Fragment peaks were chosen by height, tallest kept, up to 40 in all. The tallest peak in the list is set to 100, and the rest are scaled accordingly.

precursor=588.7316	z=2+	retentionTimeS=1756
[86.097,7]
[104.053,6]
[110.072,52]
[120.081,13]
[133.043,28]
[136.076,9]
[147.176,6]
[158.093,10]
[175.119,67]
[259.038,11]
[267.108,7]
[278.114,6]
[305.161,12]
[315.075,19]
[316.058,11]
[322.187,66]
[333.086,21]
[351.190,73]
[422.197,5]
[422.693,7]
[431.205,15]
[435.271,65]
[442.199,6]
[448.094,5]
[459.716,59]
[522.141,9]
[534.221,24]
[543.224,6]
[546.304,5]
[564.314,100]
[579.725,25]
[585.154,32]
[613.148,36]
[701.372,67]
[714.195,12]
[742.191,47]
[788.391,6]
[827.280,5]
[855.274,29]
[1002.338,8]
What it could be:
- C[Pyro-carbamidomethyl]DGC[Carbamidomethyl]HEIFR (prob. 75%)
- something else (prob. 25%)
Observed mass: 1175.449 Da
Peak labels:
y1: 175.119
y2: 322.187
y3: 435.271
y4: 564.314
y5: 701.372
y5++: 351.190
y6++: 431.205
y7++: 459.716
b2: 259.038
b3: 316.058
b5: 613.148
b6: 742.191
b7: 855.274
b8: 1002.338
y1-NH3: 158.093
y2-NH3: 305.161
y4-H2O: 546.304
y6-H2O++: 422.197
y6-NH3++: 422.693
a5: 585.154
a6: 714.195
a7: 827.280
precursor-H2O++: 579.725
internal HE: 267.108
internal DGC[Carbamidomethyl]: 333.086
imm L/I: 86.097
imm H: 110.072
imm F: 120.081
imm C(cam): 133.043

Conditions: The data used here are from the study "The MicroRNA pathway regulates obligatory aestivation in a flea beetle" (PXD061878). The sample was prepared from Psylliodes chrysocephalus. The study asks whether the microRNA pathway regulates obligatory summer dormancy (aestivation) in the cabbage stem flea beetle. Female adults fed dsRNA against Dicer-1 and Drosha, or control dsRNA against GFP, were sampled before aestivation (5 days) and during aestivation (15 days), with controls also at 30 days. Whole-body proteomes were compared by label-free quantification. Sample conditions: material: whole body, adult females (pool of 4). Digestion enzyme: trypsin. The mass spectrometer used was Q Exactive, with HCD as the fragmentation method.